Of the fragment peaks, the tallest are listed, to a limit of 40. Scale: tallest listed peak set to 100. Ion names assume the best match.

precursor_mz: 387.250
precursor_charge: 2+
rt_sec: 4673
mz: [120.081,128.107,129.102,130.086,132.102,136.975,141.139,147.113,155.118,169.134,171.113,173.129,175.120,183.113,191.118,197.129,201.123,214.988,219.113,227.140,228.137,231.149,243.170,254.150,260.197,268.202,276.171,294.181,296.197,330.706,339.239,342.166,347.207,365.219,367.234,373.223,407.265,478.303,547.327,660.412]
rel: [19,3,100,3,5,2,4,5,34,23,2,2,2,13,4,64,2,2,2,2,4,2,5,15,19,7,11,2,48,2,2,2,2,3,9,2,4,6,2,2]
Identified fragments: none
Likeliest peptide: no confident match
Measured neutral mass: 772.485 Da

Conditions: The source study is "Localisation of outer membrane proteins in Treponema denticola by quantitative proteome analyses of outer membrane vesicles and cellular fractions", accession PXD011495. Taxonomy: Treponema denticola ATCC 35405. Experimental condition: strain: ATCC 35405. Digestion enzyme: trypsin. Instrument used: Q Exactive. Fragmentation used: HCD.